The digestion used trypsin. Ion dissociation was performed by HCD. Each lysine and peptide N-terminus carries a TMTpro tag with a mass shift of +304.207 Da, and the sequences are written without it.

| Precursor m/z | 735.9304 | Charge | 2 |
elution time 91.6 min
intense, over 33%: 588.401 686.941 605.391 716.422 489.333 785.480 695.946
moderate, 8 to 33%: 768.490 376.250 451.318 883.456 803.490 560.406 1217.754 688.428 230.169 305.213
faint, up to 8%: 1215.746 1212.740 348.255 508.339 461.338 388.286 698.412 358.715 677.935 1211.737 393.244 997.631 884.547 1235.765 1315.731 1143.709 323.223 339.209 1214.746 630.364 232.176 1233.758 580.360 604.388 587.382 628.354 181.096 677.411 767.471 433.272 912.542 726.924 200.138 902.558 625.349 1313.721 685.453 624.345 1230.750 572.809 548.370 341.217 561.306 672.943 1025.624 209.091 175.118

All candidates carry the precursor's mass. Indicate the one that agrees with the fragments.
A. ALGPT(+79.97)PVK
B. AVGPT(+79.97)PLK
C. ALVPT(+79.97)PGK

(C)
Matches (b and y ions) = 3 for A, 2 for B and 8 for C.

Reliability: 0.99
Peak assignments: 451.32 is y1 | 508.34 is y2 | 605.39 is y3 | 883.46 is y5 | 376.25 is b1 | 489.33 is b2 | 588.40 is b3 | 685.45 is b4 | 587.38 is y3-H2O | 688.43 is y4-H3PO4 | 785.48 is y5-H3PO4 | 393.24 is y5-H3PO4^2+ | 884.55 is y6-H3PO4 | 997.63 is y7-H3PO4 | 768.49 is b5-H3PO4 | 348.26 is a1 | 461.34 is a2 | 560.41 is a3 | 686.94 is prec-H3PO4^2+ | 726.92 is prec-H2O^2+ | 305.21 is tag ion